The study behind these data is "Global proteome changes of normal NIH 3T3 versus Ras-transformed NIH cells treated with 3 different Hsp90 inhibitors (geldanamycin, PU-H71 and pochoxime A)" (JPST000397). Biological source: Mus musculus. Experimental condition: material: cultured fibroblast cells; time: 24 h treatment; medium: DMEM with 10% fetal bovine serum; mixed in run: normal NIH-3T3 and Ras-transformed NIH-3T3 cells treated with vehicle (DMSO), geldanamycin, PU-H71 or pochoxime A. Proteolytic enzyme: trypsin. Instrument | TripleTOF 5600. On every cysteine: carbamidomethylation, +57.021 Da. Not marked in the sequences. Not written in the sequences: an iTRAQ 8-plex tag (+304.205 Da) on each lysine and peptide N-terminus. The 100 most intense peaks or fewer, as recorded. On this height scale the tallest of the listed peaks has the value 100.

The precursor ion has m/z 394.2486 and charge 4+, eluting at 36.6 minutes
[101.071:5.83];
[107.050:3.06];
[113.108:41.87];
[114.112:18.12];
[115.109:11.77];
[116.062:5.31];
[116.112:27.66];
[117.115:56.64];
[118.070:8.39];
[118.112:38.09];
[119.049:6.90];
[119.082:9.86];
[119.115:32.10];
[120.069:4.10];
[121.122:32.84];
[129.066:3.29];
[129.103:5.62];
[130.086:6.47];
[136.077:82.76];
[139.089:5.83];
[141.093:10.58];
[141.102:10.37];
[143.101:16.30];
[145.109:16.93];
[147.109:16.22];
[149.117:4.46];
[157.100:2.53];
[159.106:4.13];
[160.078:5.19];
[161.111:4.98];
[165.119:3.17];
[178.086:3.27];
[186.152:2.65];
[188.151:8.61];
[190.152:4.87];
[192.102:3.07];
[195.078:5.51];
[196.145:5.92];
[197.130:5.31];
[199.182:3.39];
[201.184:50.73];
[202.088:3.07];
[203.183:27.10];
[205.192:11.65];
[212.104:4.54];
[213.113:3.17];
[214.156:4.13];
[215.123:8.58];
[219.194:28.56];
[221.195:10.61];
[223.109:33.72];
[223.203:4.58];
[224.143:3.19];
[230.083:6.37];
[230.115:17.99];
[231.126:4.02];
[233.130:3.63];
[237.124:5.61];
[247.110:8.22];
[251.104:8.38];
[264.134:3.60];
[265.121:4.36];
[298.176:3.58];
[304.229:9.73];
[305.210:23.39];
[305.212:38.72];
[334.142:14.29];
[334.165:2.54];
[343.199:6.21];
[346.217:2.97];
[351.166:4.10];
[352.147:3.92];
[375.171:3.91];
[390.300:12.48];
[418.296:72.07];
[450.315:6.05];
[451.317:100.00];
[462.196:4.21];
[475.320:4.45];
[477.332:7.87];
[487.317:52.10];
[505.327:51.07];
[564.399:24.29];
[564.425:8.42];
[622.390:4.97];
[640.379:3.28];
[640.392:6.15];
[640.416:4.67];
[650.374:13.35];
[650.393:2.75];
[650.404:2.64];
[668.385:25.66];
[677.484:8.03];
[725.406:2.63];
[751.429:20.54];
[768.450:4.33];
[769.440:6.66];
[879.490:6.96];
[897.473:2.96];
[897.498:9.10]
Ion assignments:
| m/z | ion |
|---|---|
| 451.317 | y1 +K |
| 564.399 | y2 +L |
| 677.484 | y3 +L |
| 418.296 | b1 +L |
| 505.327 | b2 +S |
| 668.385 | b3 +Y |
| 769.440 | b4 +T |
| 897.498 | b5 +Q |
| 487.317 | b2-H2O |
| 650.374 | b3-H2O |
| 751.429 | b4-H2O |
| 879.490 | b5-H2O |
| 390.300 | a1 |
| 477.332 | a2 |
| 640.392 | a3 |
| 223.109 | int. SY-CO |
| 251.104 | int. SY |
| 334.142 | int. SYT-H2O |
| 343.199 | int. TQL |
| 352.147 | int. SYT |
| 101.071 | immonium Q |
| 136.077 | immonium Y |
| 305.212 | cleaved tag |
| 113.108 | tag reporter |
| 114.112 | tag reporter |
| 115.109 | tag reporter |
| 116.112 | tag reporter |
| 117.115 | tag reporter |
| 118.112 | tag reporter |
| 119.115 | tag reporter |
| 121.122 | tag reporter |
Peptide call: LSYTQLLK, secure
Modifications: only the fixed ones
Elemental formula: C59[13C]14H124N16[15N]2O19
Calculated monoisotopic mass: 1572.9701 Da
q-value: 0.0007
Protein: Plectin (Plec, Q9QXS1)
Position in protein: 3999-4006
Neutral mass: 1572.965 Da
Order taken from the database: none